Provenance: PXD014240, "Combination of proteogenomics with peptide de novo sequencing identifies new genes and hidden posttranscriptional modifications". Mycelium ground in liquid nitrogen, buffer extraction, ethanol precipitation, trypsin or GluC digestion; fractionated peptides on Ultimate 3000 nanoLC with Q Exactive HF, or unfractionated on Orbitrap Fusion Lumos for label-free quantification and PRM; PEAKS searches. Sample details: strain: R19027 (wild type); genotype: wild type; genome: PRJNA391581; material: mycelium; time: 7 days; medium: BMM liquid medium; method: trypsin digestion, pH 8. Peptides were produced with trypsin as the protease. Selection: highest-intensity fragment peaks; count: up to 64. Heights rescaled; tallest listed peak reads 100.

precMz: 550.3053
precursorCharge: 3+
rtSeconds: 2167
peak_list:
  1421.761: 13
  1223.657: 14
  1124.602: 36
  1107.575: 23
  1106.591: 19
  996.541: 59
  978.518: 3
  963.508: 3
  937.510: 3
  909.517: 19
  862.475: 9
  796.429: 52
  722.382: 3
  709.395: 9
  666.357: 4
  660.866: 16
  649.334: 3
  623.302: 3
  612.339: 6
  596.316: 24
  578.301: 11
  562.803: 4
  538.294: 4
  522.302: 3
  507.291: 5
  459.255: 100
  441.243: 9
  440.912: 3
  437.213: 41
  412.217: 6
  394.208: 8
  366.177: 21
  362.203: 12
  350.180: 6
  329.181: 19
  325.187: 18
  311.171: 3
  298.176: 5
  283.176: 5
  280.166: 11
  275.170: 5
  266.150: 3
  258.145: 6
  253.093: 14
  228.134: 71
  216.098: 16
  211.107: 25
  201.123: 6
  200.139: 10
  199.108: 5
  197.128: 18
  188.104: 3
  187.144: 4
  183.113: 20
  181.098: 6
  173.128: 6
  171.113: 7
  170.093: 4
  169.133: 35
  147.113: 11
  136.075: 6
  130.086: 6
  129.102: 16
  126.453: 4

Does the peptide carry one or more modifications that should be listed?
None.

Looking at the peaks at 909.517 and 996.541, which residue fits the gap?
Delta = 87.024; match: serine (S) (residue mass 87.032).

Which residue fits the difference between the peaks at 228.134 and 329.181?
Spacing 101.047 -> threonine (T), residue mass 101.048.

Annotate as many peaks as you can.
147.113 [y1], 275.170 [y2], 362.203 [y3], 459.255 [y4], 596.316 [y5], 709.395 [y6], 796.429 [y7], 909.517 [y8], 996.541 [y9], 1124.602 [y10], 562.803 [y10(2+)], 1223.657 [y11], 612.339 [y11(2+)], 660.866 [y12(2+)], 440.912 [y12(3+)], 1421.761 [y13], 228.134 [b2], 329.181 [b3], 129.102 [y1-H2O], 130.086 [y1-NH3], 258.145 [y2-NH3], 441.243 [y4-H2O], 578.301 [y5-H2O], 978.518 [y9-H2O], 1106.591 [y10-H2O], 1107.575 [y10-NH3], 211.107 [b2-NH3], 311.171 [b3-H2O], 507.291 [b5-H2O], 722.382 [b7-H2O], 200.139 [a2], 169.133 [int(PV-CO)], 171.113 [int(TP-CO)], 173.128 [int(SI-CO)], 181.098 [int(TP-H2O)], 183.113 [int(SI-H2O)], 188.104 [int(NT-CO)], 197.128 [int(PV)], 199.108 [int(TP)], 201.123 [int(SI)], 216.098 [int(NT)], 280.166 [int(TPV-H2O)], 298.176 [int(TPV)], 325.187 [int(PVQ)], 412.217 [int(NTPV)]

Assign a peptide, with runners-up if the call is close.
LNTPVQSISLHPSQK
Probability: 99%